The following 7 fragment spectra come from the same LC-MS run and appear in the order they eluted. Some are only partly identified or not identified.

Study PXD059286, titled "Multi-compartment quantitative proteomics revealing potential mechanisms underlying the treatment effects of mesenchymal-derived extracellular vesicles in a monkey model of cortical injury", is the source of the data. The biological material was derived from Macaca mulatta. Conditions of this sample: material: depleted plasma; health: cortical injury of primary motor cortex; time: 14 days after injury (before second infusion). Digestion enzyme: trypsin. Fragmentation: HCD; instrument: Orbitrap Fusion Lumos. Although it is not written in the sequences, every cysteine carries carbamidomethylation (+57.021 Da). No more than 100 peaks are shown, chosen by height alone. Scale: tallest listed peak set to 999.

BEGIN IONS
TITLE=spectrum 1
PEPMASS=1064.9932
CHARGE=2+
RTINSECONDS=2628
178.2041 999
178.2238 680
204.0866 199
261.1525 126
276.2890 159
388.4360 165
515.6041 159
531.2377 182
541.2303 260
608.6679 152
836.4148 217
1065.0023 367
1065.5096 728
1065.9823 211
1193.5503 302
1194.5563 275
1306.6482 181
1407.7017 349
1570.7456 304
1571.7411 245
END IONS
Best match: TEGDGVYTLNNEKQW(+31.99)TNK
Match probability: 35%
Other contenders: none found
Assigned peaks:
  261.15 y2
  541.23 b6-H2O
  836.41 y6
  1193.55 y9
  1194.56 y9 isotope
  1306.65 y10
  1407.70 y11
  1570.75 y12
  1571.74 y12 isotope

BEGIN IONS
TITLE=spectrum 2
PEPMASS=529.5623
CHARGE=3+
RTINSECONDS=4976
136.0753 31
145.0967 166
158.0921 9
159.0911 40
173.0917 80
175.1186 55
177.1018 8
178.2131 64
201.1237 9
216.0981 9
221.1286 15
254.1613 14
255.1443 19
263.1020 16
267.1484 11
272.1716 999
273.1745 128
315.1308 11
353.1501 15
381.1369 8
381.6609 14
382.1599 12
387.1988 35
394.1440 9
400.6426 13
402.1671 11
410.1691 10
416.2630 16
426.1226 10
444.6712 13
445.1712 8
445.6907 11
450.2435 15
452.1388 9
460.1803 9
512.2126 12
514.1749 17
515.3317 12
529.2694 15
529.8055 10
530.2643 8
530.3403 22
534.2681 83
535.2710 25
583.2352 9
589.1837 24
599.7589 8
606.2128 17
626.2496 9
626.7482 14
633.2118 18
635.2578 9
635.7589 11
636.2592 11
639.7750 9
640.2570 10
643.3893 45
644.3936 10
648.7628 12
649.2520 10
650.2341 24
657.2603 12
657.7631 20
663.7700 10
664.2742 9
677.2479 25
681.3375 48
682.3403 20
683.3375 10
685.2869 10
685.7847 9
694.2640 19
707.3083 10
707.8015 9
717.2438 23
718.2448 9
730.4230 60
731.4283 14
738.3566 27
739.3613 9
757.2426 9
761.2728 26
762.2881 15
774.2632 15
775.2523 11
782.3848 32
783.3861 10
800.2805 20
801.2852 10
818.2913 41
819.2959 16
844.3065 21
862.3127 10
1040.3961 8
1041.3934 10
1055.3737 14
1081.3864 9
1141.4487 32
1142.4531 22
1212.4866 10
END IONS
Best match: TATSEYQTFFDPR plus an aluminium ion in place of three protons (+23.958 Da), site not determined
Match probability: 90%
Other contenders: none found
Assigned peaks:
  136.08 imm(Y)
  145.10 a2
  158.09 y1-NH3
  173.09 b2
  175.12 y1
  254.16 y2-H2O
  255.14 y2-NH3
  263.10 internal-FD
  272.17 y2
  273.17 y2 isotope
  387.20 y3
  410.17 internal-FFD
  514.17 b5
  534.27 y4
  535.27 y4 isotope
  648.76 y10-NH3++
  681.34 y5
  682.34 y5 isotope
  683.34 y5 2nd isotope
  782.38 y6
  783.39 y6 isotope

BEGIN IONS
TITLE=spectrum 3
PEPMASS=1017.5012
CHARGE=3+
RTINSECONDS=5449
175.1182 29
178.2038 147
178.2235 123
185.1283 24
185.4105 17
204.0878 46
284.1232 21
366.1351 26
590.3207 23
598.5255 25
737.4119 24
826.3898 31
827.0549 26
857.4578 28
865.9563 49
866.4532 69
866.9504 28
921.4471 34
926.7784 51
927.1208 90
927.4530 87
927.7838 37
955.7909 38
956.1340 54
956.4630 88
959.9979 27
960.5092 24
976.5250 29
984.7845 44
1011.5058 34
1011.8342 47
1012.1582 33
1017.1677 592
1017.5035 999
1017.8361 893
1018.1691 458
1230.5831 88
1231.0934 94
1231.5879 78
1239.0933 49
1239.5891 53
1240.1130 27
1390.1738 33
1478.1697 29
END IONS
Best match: LASPGFPGEYANDQERRWTLTAPPGYR as its M+1 isotope
Match probability: 60%
Other contenders: none found
Assigned peaks:
  175.12 y1
  185.13 b2
  284.12 internal-PGE
  737.41 y12++
  857.46 y8-NH3
  865.96 y14++
  866.45 y14++ isotope
  866.95 y14++ 2nd isotope
  926.78 y24+++
  927.12 y24+++ isotope
  927.45 y24+++ 2nd isotope
  927.78 y24+++ 3rd isotope
  955.79 y25+++
  956.13 y25+++ isotope
  956.46 y25+++ 2nd isotope
  1011.51 precursor-NH3+++
  1011.83 precursor-NH3+++ isotope
  1017.17 precursor+++
  1017.50 precursor+++ isotope
  1017.84 precursor+++ 2nd isotope
  1018.17 precursor+++ 3rd isotope
  1230.58 y21-NH3++
  1231.09 y21-NH3++ isotope
  1231.59 y21-NH3++ 2nd isotope
  1239.09 y21++
  1239.59 y21++ isotope

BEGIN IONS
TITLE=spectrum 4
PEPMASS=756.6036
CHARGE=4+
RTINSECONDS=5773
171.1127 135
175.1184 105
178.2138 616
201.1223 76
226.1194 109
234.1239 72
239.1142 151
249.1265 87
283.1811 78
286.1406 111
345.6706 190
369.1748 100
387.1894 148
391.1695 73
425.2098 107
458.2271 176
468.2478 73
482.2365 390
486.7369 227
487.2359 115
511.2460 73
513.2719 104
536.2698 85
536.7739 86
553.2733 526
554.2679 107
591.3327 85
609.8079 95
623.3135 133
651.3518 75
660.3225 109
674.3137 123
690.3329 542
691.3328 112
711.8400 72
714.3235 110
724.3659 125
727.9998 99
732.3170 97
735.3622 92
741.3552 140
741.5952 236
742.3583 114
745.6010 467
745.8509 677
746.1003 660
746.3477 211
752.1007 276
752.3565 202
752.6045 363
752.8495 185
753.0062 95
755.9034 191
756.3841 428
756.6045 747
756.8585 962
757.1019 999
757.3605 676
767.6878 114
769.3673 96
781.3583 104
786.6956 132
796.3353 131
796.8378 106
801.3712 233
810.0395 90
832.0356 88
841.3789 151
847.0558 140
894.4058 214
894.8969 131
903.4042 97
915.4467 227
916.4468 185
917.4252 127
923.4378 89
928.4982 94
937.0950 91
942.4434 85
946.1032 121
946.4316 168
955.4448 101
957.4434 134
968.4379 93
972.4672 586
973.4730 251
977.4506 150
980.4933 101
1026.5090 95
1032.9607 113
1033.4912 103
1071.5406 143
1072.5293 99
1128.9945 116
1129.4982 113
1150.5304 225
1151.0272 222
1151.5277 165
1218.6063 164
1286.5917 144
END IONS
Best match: AVDTVHTPEAAANFELTFVGPQHAGSYR + a calcium ion in place of two protons (+37.947 Da) (site open)
Match probability: 90%
Other contenders: none found
Assigned peaks:
  171.11 b2
  175.12 y1
  201.12 internal-TV
  226.12 internal-PQ
  239.11 internal-HT
  286.14 b3
  345.67 y6++
  369.17 b4-H2O
  387.19 b4
  425.21 y3
  458.23 y8++
  468.25 b5-H2O
  482.24 y4
  486.74 y9++
  487.24 y9++ isotope
  511.25 b10++
  536.27 y10++
  536.77 y10++ isotope
  553.27 y5
  609.81 y11++
  623.31 b6
  660.32 y12++
  690.33 y6
  691.33 y6 isotope
  724.37 b7
  752.10 precursor-H2O++++
  752.36 precursor-NH3++++
  752.60 precursor-NH3++++ isotope
  752.85 precursor-NH3++++ 2nd isotope
  756.60 precursor++++
  756.86 precursor++++ isotope
  796.34 b15++
  796.84 b15++ isotope
  801.37 y7-NH3
  894.41 b17-H2O++
  903.40 b17++
  915.45 y8
  916.45 y8 isotope
  955.44 y9-NH3
  957.44 y17-H2O++
  968.44 b18-NH3++
  972.47 y9
  973.47 y9 isotope
  1071.54 y10
  1150.53 y21++
  1151.03 y21++ isotope
  1151.53 y21++ 2nd isotope
  1218.61 y11

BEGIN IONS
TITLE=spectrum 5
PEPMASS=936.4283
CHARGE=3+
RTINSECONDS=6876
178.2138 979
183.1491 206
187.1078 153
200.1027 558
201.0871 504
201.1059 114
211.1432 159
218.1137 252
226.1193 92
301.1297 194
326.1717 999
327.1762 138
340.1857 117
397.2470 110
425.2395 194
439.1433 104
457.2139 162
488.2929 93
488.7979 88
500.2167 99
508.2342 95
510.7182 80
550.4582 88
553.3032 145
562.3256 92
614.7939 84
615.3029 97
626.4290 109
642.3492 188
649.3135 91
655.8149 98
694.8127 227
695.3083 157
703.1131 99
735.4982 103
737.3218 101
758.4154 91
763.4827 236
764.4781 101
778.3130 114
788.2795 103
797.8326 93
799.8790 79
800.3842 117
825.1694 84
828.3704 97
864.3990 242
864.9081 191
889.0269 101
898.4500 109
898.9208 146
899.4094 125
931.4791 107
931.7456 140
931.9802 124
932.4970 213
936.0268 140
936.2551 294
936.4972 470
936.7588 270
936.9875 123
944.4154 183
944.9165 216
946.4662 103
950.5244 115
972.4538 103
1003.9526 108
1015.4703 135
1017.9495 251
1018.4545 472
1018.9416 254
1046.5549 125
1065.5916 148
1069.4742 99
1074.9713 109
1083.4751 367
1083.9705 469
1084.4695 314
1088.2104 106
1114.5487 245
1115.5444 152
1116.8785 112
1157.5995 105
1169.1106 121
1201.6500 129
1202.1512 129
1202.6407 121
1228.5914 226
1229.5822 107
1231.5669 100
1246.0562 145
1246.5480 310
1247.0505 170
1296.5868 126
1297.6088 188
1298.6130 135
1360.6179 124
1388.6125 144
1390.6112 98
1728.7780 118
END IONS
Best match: YHQRTNTNVNCPIECFMPLDVQA
Match probability: 99%
Other contenders: none found
Assigned peaks:
  200.10 y2-H2O
  201.09 y2-NH3
  201.11 y2-H2O isotope
  218.11 y2
  301.13 b2
  326.17 internal-PLD
  327.18 internal-PLD isotope
  340.19 internal-PIE
  425.24 internal-PLDV
  457.21 internal-MPLD
  500.22 internal-CPIE
  508.23 b8++
  614.79 b10++
  642.35 y6
  694.81 b11++
  695.31 b11++ isotope
  799.88 b13++
  800.38 b6
  864.40 b14++
  864.91 b14++ isotope
  944.42 b15++
  944.92 b15++ isotope
  1015.47 b8
  1017.95 b16++
  1018.45 b16++ isotope
  1083.48 b17++
  1083.97 b17++ isotope
  1084.47 b17++ 2nd isotope
  1114.55 b9
  1115.54 b9 isotope
  1228.59 b10
  1246.06 b20++
  1246.55 b20++ isotope
  1247.05 b20++ 2nd isotope
  1360.62 a11
  1388.61 b11

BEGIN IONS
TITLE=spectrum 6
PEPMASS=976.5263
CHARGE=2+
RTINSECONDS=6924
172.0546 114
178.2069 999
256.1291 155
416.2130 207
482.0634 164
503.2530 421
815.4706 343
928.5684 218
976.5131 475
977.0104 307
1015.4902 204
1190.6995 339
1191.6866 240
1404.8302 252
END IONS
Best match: PGTEYTIYVIALKNNQK
Match probability: 90%
Other contenders: none found
Assigned peaks:
  256.13 b3
  503.25 y4
  815.47 y7
  928.57 y8
  1190.70 y10
  1404.83 y12

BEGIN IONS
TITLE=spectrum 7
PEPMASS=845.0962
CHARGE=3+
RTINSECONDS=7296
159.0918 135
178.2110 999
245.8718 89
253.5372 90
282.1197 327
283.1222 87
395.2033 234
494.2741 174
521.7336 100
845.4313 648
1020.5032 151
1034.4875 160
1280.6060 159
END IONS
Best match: SGHIVPYASNLIFVLYHCENAK as its M+1 isotope
Match probability: 60%
Other contenders: none found
Assigned peaks:
  282.12 b3
  283.12 b3 isotope
  395.20 b4
  494.27 b5
  1034.49 y8
  1280.61 y10